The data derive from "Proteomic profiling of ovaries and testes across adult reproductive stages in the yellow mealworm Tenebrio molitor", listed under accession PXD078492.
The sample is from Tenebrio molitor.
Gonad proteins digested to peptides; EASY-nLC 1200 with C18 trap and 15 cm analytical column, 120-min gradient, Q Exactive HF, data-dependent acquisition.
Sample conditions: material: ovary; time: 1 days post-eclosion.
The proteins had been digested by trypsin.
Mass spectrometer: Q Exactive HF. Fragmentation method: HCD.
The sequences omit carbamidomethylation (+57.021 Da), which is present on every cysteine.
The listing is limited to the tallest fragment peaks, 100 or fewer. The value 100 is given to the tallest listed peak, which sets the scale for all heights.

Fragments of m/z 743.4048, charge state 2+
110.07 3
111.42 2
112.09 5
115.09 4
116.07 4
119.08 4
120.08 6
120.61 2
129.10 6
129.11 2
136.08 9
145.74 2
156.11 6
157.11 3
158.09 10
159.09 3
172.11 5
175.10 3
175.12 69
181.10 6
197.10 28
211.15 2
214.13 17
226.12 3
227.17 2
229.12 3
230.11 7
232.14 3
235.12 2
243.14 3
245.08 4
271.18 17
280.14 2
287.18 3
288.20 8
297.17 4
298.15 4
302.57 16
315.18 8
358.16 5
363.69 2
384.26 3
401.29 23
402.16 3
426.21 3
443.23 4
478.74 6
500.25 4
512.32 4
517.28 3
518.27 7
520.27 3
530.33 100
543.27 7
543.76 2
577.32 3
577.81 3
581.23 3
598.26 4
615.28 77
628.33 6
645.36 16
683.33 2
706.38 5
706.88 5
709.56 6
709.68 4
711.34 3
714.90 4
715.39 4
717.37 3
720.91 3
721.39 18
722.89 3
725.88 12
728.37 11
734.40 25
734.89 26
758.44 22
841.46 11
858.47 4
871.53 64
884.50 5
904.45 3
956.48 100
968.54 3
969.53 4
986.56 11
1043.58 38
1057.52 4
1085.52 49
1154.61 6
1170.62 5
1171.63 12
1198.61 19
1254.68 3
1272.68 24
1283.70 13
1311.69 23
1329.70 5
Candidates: {"GRTQGDILDEILR": "99%"}
PTMs: none; Elemental formula: C62H108N20O22; Calculated monoisotopic mass: 1484.7947 Da; Mass error: +0.2 ppm; Share of listed intensity explained: 83%; Backbone bonds with an ion: 12 of 12
Marked peaks: 112.09 is Imm-R-NH3; 129.11 is Imm-R; 157.11 is y1-H2O; 158.09 is y1-NH3; 175.12 is y1; 197.10 is b2-NH3; 214.13 is b2; 227.17 is int(IL); 229.12 is int(DI); 230.11 is int(TQ); 243.14 is int(EI); 245.08 is int(DE); 271.18 is y2-NH3; 287.18 is a3; 288.20 is y2; 297.17 is b3-H2O; 298.15 is b3-NH3; 315.18 is b3; 358.16 is int(LDE); 384.26 is y3-NH3; 401.29 is y3; 402.16 is int(TQGD); 426.21 is b4-NH3; 443.23 is b4; 478.74 is b9++; 500.25 is b5; 512.32 is y4-H2O; 530.33 is y4; 543.27 is b10++; 577.32 is y10-H2O++; 577.81 is y10-NH3++; 598.26 is b6-NH3; 615.28 is b6; 628.33 is y5-NH3; 645.36 is y5; 706.38 is y12-NH3++; 706.88 is y12-NH3++ iso1; 711.34 is b7-NH3; 714.90 is y12++; 728.37 is b7; 734.40 is prec-H2O++; 734.89 is prec-NH3++; 758.44 is y6; 841.46 is b8; 871.53 is y7; 956.48 is b9; 968.54 is y8-H2O; 969.53 is y8-NH3; 986.56 is y8; 1043.58 is y9; 1085.52 is b10; 1154.61 is y10-NH3; 1170.62 is a11; 1171.63 is y10; 1198.61 is b11; 1254.68 is y11-H2O; 1272.68 is y11; 1283.70 is a12; 1311.69 is b12